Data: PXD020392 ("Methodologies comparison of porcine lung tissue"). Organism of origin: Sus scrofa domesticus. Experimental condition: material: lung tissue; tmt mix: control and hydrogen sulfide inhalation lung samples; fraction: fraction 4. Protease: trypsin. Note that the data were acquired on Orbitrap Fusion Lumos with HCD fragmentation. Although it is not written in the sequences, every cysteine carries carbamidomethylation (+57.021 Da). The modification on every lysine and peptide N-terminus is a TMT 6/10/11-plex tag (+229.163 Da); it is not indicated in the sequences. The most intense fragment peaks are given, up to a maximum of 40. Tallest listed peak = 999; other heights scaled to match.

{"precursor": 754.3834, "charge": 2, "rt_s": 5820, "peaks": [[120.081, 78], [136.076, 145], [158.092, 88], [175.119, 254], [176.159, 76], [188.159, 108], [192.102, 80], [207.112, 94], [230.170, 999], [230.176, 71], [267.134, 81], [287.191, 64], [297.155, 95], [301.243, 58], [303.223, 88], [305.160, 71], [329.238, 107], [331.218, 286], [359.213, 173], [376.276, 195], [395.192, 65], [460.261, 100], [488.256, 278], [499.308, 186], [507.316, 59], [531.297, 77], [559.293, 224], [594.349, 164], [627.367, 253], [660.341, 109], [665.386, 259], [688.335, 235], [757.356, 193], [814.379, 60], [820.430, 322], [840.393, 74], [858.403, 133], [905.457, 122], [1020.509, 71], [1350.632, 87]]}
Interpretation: EEAES(-h2o)TLQSFR
Conf.: low
Could also be: EEAEST(-h2o)LQSFR (very low)
Localization is not certain.
Neutral mass: 1506.752 Da
Fragment ions for the leading candidate:
* 175.119 = y1
* 820.430 = y7
* 1020.509 = y9
* 359.213 = b1
* 488.256 = b2
* 559.293 = b3
* 688.335 = b4
* 757.356 = b5
* 858.403 = b6
* 158.092 = y1-NH3
* 305.160 = y2-NH3
* 840.393 = b6-H2O
* 331.218 = a1
* 460.261 = a2
* 531.297 = a3
* 660.341 = a4
* 120.081 = imm(F)
* 230.170 = cleaved tag